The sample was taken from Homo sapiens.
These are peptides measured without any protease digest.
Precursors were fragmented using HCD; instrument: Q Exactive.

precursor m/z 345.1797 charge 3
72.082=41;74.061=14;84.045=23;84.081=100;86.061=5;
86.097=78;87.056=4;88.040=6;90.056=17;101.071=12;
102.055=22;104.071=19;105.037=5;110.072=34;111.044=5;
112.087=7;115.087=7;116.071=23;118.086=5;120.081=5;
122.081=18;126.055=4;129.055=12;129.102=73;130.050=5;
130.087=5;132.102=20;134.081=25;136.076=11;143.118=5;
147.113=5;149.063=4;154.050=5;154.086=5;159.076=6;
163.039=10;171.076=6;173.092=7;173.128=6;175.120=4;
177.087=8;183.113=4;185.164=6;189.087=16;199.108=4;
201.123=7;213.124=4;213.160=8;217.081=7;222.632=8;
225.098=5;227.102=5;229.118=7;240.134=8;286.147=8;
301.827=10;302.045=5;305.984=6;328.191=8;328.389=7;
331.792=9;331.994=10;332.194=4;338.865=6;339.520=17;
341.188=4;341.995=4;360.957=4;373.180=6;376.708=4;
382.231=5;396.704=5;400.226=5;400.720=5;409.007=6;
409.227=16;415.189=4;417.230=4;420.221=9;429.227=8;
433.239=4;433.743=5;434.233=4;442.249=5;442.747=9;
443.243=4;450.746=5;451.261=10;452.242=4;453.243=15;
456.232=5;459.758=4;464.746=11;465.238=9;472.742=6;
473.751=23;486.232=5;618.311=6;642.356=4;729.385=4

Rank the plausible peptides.
SERVEKQSA
How sure: very high, 99%

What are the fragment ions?
72.082 = imm. V; 84.045 = imm. E-18; 84.081 = imm. K-17; 90.056 = y1; 101.071 = imm. Q; 102.055 = imm. E; 112.087 = imm. R-17; 159.076 = y2-18; 177.087 = y2; 189.087 = a2; 217.081 = b2; 373.180 = b3; 400.226 = y7-18^2; 400.720 = y7-17^2; 409.227 = y7^2; 420.221 = b7-18^2; 429.227 = b7^2; 433.239 = y4; 464.746 = y8-18^2; 465.238 = y8-17^2; 472.742 = b8^2; 473.751 = y8^2; 729.385 = b6

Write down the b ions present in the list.
b2, b3, b6, b7 and b8.

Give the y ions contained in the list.
y1, y2, y4, y7 and y8.

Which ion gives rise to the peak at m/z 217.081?
The peak at m/z 217.081 is assigned to b2, which represents the first 2 residues (SE), charge 1+.